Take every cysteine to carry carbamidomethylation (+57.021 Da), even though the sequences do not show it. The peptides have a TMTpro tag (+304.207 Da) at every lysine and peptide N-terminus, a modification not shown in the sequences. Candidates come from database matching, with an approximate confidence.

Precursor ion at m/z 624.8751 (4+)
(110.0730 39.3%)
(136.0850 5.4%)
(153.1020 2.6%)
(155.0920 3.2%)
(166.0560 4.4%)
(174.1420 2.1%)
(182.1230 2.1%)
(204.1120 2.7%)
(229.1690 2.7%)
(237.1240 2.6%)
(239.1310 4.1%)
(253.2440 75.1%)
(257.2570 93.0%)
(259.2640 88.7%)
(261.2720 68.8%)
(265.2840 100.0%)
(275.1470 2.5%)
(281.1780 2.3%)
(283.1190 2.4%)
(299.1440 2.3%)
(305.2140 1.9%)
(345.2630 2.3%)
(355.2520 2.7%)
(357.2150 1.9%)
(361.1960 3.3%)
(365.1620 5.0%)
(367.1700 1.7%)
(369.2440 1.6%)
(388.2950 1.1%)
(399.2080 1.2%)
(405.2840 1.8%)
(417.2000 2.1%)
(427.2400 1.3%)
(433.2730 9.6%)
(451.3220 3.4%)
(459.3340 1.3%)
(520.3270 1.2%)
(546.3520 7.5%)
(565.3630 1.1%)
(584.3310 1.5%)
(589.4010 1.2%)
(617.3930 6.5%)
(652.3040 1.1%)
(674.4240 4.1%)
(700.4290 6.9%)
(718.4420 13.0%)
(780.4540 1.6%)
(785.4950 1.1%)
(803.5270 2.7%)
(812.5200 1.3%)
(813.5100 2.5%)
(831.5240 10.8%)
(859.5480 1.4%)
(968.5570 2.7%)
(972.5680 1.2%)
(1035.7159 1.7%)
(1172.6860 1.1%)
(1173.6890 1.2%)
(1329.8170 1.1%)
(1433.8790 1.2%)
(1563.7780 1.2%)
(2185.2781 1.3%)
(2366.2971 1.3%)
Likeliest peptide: QIATLHAQVTDMKK
Certainty: near certain, 99%
Modifications: only the fixed ones | Intensity explained: 17% | Cleavages seen: 7 of 13 | Observed mass: 2495.471 Da | Order not fixed by the main ion series: H6-Q8, V9-K13
Fragment assignments:
110.0730 H immonium
305.2140 tag ion
405.2840 a1
433.2730 b1
451.3220 y1
546.3520 b2
589.4010 a3
617.3930 b3
700.4290 b4-H2O
718.4420 b4
803.5270 a5
813.5100 b5-H2O
831.5240 b5
1329.8170 y6

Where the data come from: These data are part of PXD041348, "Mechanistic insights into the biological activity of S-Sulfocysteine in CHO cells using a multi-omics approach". The biological material was derived from Cricetulus griseus. Sample details: run type: fraction series; strain: CHO-K1 GS; material: cells; extract: tryptic peptides, high pH reversed-phase fraction; fraction: fraction 4. enzyme=trypsin. The instrument in this experiment was timsTOF Pro.